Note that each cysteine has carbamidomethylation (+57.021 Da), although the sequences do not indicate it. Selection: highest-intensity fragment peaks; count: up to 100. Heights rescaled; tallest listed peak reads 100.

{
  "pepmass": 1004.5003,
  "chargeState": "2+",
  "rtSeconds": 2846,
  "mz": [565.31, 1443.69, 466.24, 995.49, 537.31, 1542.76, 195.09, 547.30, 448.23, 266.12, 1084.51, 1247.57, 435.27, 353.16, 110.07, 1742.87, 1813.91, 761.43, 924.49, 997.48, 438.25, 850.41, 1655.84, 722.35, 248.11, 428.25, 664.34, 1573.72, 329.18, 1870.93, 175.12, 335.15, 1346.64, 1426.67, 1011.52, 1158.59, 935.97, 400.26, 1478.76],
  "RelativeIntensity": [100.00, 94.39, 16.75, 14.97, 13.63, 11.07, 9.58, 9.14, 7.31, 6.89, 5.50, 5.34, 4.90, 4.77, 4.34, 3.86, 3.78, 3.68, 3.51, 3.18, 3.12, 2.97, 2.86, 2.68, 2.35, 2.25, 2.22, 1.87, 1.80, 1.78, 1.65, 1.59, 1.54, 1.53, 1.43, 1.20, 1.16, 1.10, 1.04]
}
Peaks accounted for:
m/z 175.12: y1 +R
m/z 435.27: y3 +IF
m/z 664.34: y5 +ND
m/z 850.41: y7 +GE
m/z 997.48: y8 +F
m/z 1084.51: y9 +S
m/z 1247.57: y10 +Y
m/z 1346.64: y11 +V
m/z 1443.69: y12 +P
m/z 722.35: y12++
m/z 1542.76: y13 +V
m/z 1655.84: y14 +L
m/z 1742.87: y15 +S
m/z 1813.91: y16 +A
m/z 1870.93: y17 +G
m/z 935.97: y17++
m/z 195.09: b2 +HG
m/z 266.12: b3 +A
m/z 353.16: b4 +S
m/z 466.24: b5 +L
m/z 565.31: b6 +V
m/z 761.43: b8 +PV
m/z 924.49: b9 +Y
m/z 1011.52: b10 +S
m/z 1158.59: b11 +F
m/z 1573.72: b15
m/z 1426.67: y12-NH3
m/z 248.11: b3-H2O
m/z 335.15: b4-H2O
m/z 448.23: b5-H2O
m/z 547.30: b6-H2O
m/z 438.25: a5
m/z 537.31: a6
m/z 995.49: parent-H2O++
m/z 329.18: GASL internal
m/z 110.07: imm. H
Possible peptides: {"HGASLVPVYSFGENDIFR": "99%"}
Modifications: none
Calculated monoisotopic mass: 2006.9850 Da
Precursor error: +0.5 ppm
Share of listed intensity explained: 99%
Precursor neutral mass: 2006.986 Da

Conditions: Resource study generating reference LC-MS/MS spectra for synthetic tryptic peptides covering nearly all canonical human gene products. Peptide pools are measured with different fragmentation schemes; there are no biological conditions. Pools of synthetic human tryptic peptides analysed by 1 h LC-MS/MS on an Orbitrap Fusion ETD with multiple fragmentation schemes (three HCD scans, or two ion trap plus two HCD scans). Precursor fragmentation: HCD. Origin: chemical peptide synthesis.